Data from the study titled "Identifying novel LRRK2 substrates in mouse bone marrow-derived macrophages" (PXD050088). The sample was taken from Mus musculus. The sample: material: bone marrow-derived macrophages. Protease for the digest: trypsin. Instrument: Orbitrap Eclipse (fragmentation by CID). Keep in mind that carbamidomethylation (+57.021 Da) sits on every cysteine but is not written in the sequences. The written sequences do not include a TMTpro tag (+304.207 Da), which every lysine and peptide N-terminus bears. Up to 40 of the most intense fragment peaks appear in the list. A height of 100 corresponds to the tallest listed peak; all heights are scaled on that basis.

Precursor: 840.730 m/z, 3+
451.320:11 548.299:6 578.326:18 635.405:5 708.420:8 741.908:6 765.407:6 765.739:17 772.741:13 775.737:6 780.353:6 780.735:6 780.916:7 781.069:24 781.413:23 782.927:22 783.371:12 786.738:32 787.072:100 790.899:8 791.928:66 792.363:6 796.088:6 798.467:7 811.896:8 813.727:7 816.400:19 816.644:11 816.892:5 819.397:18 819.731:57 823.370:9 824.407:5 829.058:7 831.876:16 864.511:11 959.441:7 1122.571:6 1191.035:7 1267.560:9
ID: QDEM(+15.99)M(+15.99)GVAS(+79.97)PGHGVQEK 90%
Explained intensity: 13%; Bonds covered: 5 of 16; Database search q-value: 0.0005
Peak identities:
  451.32 y(1)
  708.42 y(3)
  864.51 y(5)
  578.33 y(8)^2
  548.30 b(2)
  1267.56 b(9)-98
  819.40 precursor-64^3